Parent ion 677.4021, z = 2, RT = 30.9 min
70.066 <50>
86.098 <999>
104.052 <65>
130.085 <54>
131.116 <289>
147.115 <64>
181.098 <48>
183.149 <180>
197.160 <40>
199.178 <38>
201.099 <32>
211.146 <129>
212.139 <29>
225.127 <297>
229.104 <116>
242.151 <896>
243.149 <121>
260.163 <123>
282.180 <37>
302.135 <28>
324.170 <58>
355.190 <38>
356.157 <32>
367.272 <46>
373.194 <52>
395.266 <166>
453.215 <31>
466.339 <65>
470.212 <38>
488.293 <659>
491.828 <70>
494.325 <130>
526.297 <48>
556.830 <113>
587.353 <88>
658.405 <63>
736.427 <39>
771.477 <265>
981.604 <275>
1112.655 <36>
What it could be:
1) LQMPILAVPMIK [0.99]
Monoisotopic mass: 1352.7924 Da | Explained intensity: 79% | Source protein: Vesicular glutamate transporter 2.1 isoform X1 (725462, A0A7M7H1A1) | Species: Apis mellifera | Observed mass: 1352.790 Da | Order not shown by the fragments: L1-Q2, P4-I5, P9-I11
What each peak is: {"70.066": "Imm-P", "86.098": "Imm-L/I", "104.052": "Imm-M", "130.085": "y1-NH3", "147.115": "y1", "183.149": "internal PI-CO", "211.146": "internal PI", "225.127": "b2-NH3", "229.104": "internal MP", "242.151": "b2", "355.190": "b3-H2O", "356.157": "b3-NH3", "373.194": "b3", "395.266": "internal PILA", "453.215": "b4-NH3", "488.293": "y4", "556.830": "y10^2", "587.353": "y5", "658.405": "y6", "771.477": "y7", "981.604": "y9", "1112.655": "y10"}

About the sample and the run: Organism of origin: Apis mellifera. Conditions of this sample: material: sperm; time: adult male, 2-3 weeks after emergence; method: MudPIT, strong cation exchange then C18, Agilent QTOF. Proteolytic enzyme: trypsin.